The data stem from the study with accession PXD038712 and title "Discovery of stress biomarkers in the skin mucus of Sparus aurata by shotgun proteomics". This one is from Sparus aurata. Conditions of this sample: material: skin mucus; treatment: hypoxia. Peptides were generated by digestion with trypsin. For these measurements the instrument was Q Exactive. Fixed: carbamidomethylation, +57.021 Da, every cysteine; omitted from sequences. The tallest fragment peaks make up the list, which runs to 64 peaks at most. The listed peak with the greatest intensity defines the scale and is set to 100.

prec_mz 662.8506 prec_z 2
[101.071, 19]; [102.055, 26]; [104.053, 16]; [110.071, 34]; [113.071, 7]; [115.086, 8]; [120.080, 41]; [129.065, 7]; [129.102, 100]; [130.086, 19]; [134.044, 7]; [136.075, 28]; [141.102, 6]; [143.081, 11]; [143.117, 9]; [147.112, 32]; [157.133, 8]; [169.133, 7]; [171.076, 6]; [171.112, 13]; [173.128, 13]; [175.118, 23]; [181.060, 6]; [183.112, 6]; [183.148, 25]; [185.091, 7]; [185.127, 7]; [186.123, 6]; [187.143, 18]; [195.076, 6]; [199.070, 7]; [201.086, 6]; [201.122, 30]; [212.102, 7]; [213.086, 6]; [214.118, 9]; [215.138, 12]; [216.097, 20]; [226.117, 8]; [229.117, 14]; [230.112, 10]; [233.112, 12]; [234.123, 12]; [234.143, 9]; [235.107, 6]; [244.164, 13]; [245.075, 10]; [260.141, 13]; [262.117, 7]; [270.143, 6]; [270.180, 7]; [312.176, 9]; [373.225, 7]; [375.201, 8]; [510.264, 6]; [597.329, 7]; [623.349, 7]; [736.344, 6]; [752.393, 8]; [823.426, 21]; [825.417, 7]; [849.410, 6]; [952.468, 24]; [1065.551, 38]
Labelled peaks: E immonium 102.06, M immonium 104.05, Y immonium 136.08, y(1) 175.12, b(2) 260.14, y(5)++ 312.18, b(3) 373.23, y(4) 510.26, y(10)++ 597.33, y(5) 623.35, y(6) 752.39, y(7) 823.43, y(8) 952.47, y(9) 1065.55
Candidate peptides:
  MKLEAEIATYR, 99%
Molecular formula: C58H97N15O18S
Explained intensity: 26%
Bonds covered: 8 of 10